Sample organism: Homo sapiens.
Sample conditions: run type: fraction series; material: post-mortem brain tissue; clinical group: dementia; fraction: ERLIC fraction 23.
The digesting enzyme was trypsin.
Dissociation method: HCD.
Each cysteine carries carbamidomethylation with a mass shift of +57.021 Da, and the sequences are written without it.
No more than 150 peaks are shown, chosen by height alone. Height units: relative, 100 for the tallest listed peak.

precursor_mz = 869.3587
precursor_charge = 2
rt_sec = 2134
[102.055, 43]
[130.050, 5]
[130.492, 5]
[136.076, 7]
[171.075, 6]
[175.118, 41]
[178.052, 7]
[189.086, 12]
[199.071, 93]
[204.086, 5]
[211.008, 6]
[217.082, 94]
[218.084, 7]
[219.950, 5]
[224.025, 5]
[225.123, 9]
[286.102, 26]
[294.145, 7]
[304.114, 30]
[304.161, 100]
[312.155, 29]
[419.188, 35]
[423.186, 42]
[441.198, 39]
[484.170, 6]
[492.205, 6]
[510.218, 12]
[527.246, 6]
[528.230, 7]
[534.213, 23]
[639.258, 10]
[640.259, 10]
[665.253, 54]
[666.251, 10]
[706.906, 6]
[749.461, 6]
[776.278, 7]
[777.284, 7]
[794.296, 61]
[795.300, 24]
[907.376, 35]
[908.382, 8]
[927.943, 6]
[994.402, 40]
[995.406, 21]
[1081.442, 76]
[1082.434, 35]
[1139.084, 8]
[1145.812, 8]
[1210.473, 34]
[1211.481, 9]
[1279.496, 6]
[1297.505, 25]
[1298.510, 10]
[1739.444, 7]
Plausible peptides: {"[-17.0265]-QLSESESSLEMDDER": "99%"}
PTMs: cyclisation to pyroglutamate on the N-terminus
Molecular formula: C68H108N18O33S
Calculated mass: 1736.7047 Da
Mass error: -1.1 ppm
Intensity explained: 88%
Bonds covered: 13 of 14
Protein's organism: Homo sapiens
Assigned peaks: 102.055 -> Imm-E, 175.118 -> y1, 189.086 -> internal SE-CO, 199.071 -> internal SE-H2O, 217.082 -> internal SE, 218.084 -> internal SE M+1, 225.123 -> b2, 286.102 -> internal SES-H2O, 294.145 -> b3-H2O, 304.114 -> internal SES, 304.161 -> y2, 312.155 -> b3, 419.188 -> y3, 423.186 -> b4-H2O, 441.198 -> b4, 510.218 -> b5-H2O, 528.230 -> b5, 534.213 -> y4, 639.258 -> b6-H2O, 640.259 -> y11-H2O++, 665.253 -> y5, 666.251 -> y5 M+1, 776.278 -> y6-H2O, 777.284 -> y6-H2O M+1, 794.296 -> y6, 795.300 -> y6 M+1, 907.376 -> y7, 908.382 -> y7 M+1, 994.402 -> y8, 995.406 -> y8 M+1, 1081.442 -> y9, 1210.473 -> y10, 1211.481 -> y10 M+1, 1279.496 -> y11-H2O, 1297.505 -> y11, 1298.510 -> y11 M+1